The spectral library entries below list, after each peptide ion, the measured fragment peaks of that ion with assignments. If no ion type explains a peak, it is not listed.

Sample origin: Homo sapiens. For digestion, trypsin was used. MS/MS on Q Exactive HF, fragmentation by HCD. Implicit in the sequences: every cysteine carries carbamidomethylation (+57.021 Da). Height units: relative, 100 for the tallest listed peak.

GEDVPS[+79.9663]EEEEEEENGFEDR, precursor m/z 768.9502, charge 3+
159.077 (15) <a2>
175.119 (24) <y1>
187.072 (35) <b2>
241.082 (23) <internal EE-18>
259.093 (20) <internal EE>
265.059 (3) <internal PS[+79.9663]>
273.120 (3) <y2-17>
284.088 (7) <b3-18>
290.146 (28) <y2>
302.098 (100) <b3>
370.125 (8) <internal EEE-18>
373.172 (28) <a4>
388.135 (11) <internal EEE>
401.167 (8) <b4>
419.189 (23) <y3>
523.144 (9) <internal PS[+79.9663]EE>
554.211 (12) <y9-17^2>
566.257 (16) <y4>
623.279 (57) <y5>
652.187 (8) <internal PS[+79.9663]EEE>
720.296 (18) <y6-17>
737.322 (60) <y6>
781.229 (6) <internal PS[+79.9663]EEEE>
812.297 (9) <y13-17^2>
848.354 (9) <y7-18>
849.338 (16) <y7-17>
866.365 (40) <y7>
977.395 (7) <y8-18>
978.390 (8) <y8-17>
995.408 (25) <y8>
1124.452 (16) <y9>
1235.479 (6) <y10-18>
1253.493 (8) <y10>
1382.536 (5) <y11>
Assignment confidence: 0.99